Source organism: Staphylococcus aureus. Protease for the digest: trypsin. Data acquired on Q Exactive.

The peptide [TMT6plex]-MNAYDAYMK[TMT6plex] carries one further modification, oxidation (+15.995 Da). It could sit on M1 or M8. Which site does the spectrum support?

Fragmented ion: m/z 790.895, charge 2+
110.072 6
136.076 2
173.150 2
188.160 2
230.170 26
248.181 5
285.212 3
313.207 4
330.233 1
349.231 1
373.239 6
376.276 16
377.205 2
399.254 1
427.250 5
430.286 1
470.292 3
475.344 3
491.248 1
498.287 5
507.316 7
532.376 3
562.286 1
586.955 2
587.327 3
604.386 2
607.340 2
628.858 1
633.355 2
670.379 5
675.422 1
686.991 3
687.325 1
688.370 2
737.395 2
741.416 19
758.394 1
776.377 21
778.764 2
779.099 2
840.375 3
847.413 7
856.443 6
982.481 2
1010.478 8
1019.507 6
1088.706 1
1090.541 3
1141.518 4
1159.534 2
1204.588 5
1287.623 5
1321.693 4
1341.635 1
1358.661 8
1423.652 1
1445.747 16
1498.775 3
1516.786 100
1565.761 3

Assigned site M1: [TMT6plex]-M[Oxidation]NAYDAYMK[TMT6plex]. Agreement with y2 at 507.316, y4 at 741.416 and y5 at 856.443 is found for M1 but not for M8.

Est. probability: 99%
Interpreted peaks:
  136.076 imm. Y
  230.170 intact tag
  376.276 y1
  377.205 b1
  427.250 b2-CH4SO
  491.248 b2
  498.287 b3-CH4SO
  507.316 y2
  562.286 b3
  670.379 y3
  741.416 y4
  776.377 b5-CH4SO
  840.375 b5
  847.413 b6-CH4SO
  856.443 y5
  1010.478 b7-CH4SO
  1019.507 y6
  1090.541 y7
  1141.518 b8-CH4SO
  1204.588 y8